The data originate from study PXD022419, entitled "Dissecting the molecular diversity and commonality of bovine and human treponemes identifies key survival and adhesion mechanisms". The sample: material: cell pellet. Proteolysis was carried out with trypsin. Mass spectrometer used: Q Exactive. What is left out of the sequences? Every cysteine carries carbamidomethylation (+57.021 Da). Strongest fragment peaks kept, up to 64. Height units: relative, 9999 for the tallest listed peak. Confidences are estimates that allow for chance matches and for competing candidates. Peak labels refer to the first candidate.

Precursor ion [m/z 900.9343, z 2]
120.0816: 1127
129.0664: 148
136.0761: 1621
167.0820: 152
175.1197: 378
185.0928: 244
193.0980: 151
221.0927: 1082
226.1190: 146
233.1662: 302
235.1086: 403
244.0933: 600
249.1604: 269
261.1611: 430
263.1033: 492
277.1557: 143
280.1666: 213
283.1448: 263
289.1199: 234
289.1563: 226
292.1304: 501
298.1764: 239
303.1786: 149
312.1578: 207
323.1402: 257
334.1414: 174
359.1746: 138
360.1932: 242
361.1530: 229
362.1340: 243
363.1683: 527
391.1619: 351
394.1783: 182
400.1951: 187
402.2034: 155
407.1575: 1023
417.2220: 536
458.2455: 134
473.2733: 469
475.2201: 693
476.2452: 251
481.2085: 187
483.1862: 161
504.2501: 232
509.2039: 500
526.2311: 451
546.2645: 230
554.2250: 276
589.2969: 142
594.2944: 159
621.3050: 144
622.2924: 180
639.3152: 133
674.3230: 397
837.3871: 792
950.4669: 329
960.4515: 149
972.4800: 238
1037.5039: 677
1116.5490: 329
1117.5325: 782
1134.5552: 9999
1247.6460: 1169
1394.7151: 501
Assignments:
175.12,y_1
303.18,y_2
417.22,y_3
546.26,y_4
674.32,y_5
837.39,y_6
950.47,y_7
1037.50,y_8
1134.56,y_9
1247.65,y_10
1394.72,y_11
221.09,b_2
292.13,b_3
407.16,b_4
554.23,b_5
400.20,y_3-NH3
1116.55,y_9-H2O
1117.53,y_9-NH3
193.10,a_2
526.23,a_5
129.07,GA internal
167.08,PS-H2O internal
185.09,PS internal
233.17,FL-CO internal
235.11,DF-CO internal
244.09,EN internal
249.16,LY-CO internal
261.16,FL internal
263.10,DF internal
277.16,LY internal
280.17,LPS-H2O internal
298.18,LPS internal
334.14,ADF internal
391.16,GADF internal
589.30,PSLYQ internal
120.08,imm F
136.08,imm Y
Best hit: YGADFLPSLYQENQR 99%
Modifications: none
Calculated monoisotopic mass: 1799.8479 Da
Explained intensity: 80%
Cleavages seen: 13 of 14
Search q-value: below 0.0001
From protein: Lipoprotein (TPHV1_20210, A0A0B7GT70)
Position in protein: 176-190
Observed mass: 1799.854 Da